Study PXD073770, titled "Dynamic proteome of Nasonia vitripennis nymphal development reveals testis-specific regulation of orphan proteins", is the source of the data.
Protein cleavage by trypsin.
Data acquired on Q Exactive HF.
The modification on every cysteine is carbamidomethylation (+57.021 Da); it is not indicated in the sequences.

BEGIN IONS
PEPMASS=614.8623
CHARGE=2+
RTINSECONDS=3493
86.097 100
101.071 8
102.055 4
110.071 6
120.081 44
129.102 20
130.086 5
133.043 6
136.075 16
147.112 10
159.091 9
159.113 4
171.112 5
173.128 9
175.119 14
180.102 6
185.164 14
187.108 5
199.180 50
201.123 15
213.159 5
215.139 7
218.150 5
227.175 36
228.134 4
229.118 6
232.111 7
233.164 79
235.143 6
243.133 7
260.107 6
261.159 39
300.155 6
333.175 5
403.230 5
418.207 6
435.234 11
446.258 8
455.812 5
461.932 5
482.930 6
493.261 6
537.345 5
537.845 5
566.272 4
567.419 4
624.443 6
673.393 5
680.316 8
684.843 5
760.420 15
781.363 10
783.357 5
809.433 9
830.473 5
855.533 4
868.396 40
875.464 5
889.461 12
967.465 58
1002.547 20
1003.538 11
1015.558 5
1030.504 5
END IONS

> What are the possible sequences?
1. ILLESGAVIDAK	99%

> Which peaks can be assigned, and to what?
86.097: imm. L/I
102.055: imm. E
129.102: y1-H2O+
130.086: y1-NH3+
147.112: y1+
199.180: a2+
201.123: y2-NH3+
218.150: y2+
227.175: b2+
228.134: internal GAV
300.155: internal IDA
333.175: y3+
446.258: y4+
493.261: y10-NH3++
673.393: y7+
760.420: y8+
889.461: y9+
1002.547: y10+
Probably co-isolated: FIVSTNMPYR/2 at m/z 614.31, with y1+ 175.119, b2+ 261.159, y3+ 435.234, y4+ 566.272, y5+ 680.316, y6+ 781.363, y7+ 868.396, y8+ 967.465